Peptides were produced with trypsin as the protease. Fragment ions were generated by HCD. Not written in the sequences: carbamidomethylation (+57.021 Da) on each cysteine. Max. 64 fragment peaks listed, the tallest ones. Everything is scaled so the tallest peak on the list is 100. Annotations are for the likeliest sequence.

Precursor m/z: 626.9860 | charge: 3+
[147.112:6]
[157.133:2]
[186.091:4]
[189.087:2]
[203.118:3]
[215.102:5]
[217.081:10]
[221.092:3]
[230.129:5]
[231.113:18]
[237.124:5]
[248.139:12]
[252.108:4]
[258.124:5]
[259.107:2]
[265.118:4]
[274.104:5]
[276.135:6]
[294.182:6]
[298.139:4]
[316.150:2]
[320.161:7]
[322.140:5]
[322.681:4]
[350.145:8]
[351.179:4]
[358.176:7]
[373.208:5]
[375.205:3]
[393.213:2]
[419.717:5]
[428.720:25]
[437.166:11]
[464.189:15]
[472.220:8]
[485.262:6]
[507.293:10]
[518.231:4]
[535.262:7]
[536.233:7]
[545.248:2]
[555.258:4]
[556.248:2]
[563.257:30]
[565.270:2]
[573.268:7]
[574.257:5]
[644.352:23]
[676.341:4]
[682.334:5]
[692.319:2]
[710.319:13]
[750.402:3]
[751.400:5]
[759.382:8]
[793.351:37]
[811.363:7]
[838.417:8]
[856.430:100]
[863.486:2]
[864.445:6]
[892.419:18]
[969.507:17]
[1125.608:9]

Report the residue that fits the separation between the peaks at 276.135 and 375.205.
Gap of 99.070 observed, consistent with residue mass 99.068 for valine (V).

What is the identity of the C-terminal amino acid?
Residue: lysine (K).

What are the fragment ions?
  147.112 y1 +K
  294.182 y2 +F
  507.293 y4 +NV
  644.352 y5 +H
  322.681 y5^2
  759.382 y6 +D
  856.430 y7 +P
  428.720 y7^2
  969.507 y8 +I
  485.262 y8^2
  1125.608 y10 +GV
  276.135 b2 +QF
  375.205 b3 +V
  811.363 b7
  838.417 y7-18
  419.717 y7-18^2
  258.124 b2-18
  259.107 b2-17
  358.176 b3-17
  472.220 b4-18
  573.268 b5-18
  574.257 b5-17
  793.351 b7-18
  892.419 b8-18
  248.139 a2
  189.087 int. DT-28
  215.102 int. VD
  217.081 int. DT
  221.092 int. YG
  237.124 int. TY-28
  252.108 int. HN
  265.118 int. TY
  298.139 int. VDT-18
  316.150 int. VDT
  320.161 int. YGV
  322.140 int. TYG
  350.145 int. PDH
  351.179 int. HNV
  437.166 int. DTYG
  464.189 int. PDHN
  563.257 int. PDHNV

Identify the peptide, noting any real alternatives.
- QFVDTYGVIPDHNVFK [confident]